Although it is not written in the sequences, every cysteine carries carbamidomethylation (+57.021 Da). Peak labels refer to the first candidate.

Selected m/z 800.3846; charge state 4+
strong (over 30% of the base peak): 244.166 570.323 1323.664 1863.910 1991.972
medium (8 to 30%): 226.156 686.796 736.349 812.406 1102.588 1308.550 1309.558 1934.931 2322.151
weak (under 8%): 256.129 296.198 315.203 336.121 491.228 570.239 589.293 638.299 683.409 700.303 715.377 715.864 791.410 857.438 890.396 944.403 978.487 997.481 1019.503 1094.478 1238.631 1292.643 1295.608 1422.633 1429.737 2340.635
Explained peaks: 226.16 y2-H2O; 244.17 y2; 256.13 int. PGT; 296.20 b3-H2O; 315.20 y3; 336.12 int. GYD; 570.32 y6; 683.41 y7; 715.38 y12^2; 1094.48 b11; 1102.59 y10; 1292.64 y11; 1429.74 y12; 1863.91 y16; 1934.93 y17; 1991.97 y18
Shortlist:
  VTISCTGSSSNIGAGYDVHW(kyn)YQQLPGTAPK, probability 0.40
Measured neutral mass: 3197.509 Da

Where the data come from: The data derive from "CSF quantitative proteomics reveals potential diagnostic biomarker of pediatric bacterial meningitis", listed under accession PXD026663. The origin of the sample is Homo sapiens. Sample details: material: cerebrospinal fluid. The digestion used trypsin. The instrument was Q Exactive. Processing: isotope clusters collapsed and converted to charge 1; other peaks left as measured.